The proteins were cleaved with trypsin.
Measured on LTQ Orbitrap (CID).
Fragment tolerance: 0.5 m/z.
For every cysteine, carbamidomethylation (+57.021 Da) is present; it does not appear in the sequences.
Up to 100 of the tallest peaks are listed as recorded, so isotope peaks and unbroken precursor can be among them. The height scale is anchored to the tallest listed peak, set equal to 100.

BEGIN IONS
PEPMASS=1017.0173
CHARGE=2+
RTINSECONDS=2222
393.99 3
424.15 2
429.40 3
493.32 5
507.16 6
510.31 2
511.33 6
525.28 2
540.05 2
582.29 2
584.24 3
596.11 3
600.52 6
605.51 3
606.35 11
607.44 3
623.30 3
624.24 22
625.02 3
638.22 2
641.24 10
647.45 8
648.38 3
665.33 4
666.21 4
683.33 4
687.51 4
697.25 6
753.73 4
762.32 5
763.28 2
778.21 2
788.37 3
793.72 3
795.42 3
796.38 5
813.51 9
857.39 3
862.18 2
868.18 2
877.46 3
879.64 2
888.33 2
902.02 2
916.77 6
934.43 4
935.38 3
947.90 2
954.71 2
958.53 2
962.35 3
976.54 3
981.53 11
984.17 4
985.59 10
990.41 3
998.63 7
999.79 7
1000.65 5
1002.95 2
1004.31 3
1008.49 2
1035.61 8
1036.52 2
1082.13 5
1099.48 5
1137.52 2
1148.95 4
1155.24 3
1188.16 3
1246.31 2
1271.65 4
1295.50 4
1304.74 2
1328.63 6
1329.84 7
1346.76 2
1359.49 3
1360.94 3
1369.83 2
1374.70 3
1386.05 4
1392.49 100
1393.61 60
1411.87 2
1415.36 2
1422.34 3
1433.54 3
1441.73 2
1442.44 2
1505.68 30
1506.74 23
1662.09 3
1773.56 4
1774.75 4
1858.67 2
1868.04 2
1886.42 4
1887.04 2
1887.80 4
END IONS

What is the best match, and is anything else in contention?
VTNGGVLPM(ox)ITSCSPGWIK
Reliability: confident, 99%

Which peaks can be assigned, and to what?
b6-H2O at 510.31; b6-NH3 at 511.33; y5-H2O at 582.29; b7-H2O at 623.30; b7-NH3 at 624.24; b7 at 641.24; y6 at 687.51; a9 at 857.39; y8 at 934.43; b10-NH3 at 981.53; b10 at 998.63; y9 at 1035.61; y9 isotope at 1036.52; b11 at 1099.48; y11 at 1295.50; b13-H2O at 1328.63; y12-H2O at 1374.70; y12 at 1392.49; y12 isotope at 1393.61; b14 at 1433.54; y13 at 1505.68; y13 isotope at 1506.74